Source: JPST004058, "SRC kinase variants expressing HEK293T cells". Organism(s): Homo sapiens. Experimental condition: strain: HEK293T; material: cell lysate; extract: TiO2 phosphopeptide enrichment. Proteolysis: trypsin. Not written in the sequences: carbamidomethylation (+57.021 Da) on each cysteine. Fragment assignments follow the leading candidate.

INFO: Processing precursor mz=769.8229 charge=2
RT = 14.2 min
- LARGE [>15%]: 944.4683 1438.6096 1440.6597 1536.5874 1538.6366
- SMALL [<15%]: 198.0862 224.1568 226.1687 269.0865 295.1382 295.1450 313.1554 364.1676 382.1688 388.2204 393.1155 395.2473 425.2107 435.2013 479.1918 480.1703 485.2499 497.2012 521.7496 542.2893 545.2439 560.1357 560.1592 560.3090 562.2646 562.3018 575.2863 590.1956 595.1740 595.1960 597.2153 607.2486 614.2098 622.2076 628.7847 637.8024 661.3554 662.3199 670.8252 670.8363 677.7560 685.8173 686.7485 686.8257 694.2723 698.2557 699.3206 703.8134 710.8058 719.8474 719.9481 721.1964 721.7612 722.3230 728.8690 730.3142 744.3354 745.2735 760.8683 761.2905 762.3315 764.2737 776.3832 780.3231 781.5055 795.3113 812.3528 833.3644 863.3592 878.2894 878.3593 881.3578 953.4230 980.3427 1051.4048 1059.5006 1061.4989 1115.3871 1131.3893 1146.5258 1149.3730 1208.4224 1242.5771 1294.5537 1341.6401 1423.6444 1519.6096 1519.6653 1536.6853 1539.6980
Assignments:
- b3-H3PO4, 295.1382
- b4-H3PO4, 382.1688
- b3, 393.1155
- b5-H3PO4, 497.2012
- y5-H2O, 542.2893
- y5, 560.3090
- b5, 595.1740
- y12-H2O 2+, 628.7847
- y12 2+, 637.8024
- y6, 661.3554
- y7, 776.3832
- b8-H3PO4, 780.3231
- b8, 878.2894
- b9-H3PO4, 881.3578
- y9, 944.4683
- y10, 1059.5006
- y11, 1146.5258
- b13-H3PO4, 1294.5537
- p, 1538.6366
Candidate sequences: {"S(ph)PQSDPADTPTNTK": "confident, 99%"}
PTMs: phosphorylation on S1
Error: +1.0 ppm
Explained intensity: 25%
Bond coverage: 7 of 13
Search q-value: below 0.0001
Measured neutral mass: 1537.631 Da